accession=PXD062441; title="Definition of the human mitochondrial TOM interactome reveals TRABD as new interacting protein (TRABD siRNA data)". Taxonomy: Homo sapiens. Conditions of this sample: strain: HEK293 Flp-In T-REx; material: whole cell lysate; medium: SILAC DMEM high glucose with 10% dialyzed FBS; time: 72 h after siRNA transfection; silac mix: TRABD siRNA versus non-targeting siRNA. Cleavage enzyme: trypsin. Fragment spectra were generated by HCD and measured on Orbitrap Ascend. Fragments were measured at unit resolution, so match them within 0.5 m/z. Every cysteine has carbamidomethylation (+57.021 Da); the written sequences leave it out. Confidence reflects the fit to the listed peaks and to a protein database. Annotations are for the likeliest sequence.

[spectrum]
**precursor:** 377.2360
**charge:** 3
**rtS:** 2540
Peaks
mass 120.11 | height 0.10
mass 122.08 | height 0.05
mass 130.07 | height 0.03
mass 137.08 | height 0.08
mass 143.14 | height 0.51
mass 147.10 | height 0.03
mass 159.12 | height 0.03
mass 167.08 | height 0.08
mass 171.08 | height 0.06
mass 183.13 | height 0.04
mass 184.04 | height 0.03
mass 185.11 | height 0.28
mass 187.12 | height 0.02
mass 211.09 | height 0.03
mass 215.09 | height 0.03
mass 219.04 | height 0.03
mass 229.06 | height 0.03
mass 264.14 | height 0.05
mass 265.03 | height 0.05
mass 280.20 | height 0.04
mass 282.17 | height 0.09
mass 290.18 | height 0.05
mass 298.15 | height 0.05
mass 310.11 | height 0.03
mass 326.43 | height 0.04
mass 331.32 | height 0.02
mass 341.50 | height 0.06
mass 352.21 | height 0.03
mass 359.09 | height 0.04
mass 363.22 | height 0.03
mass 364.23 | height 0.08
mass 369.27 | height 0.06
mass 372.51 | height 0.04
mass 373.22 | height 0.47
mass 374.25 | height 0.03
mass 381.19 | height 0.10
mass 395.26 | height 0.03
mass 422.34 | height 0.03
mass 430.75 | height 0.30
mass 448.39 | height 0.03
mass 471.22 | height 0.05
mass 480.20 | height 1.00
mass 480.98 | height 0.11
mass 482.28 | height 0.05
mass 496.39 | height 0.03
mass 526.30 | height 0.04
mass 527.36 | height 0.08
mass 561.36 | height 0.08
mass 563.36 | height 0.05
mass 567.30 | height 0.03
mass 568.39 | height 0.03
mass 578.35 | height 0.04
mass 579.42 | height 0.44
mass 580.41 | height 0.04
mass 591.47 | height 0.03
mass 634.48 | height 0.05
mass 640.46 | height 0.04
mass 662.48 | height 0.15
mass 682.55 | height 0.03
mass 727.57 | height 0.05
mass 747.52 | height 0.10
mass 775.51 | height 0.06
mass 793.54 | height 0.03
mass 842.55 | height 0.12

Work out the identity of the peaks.
y1 = 185.11, y2 = 298.15, y3 = 369.27, y4 = 482.28, y5 = 579.42, y5²⁺ = 290.18, y6²⁺ = 373.22, y7²⁺ = 430.75, y8²⁺ = 480.20, b2 = 171.08, b7²⁺ = 381.19, y7-H2O = 842.55, a2 = 143.14, y5 13C = 580.41

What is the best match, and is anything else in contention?
GLVDR[+10.0083]PLALR[+10.0083]
Est. probability: 99%

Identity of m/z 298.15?
m/z 298.15: y2, the last 2 residues (LR), charge 1+.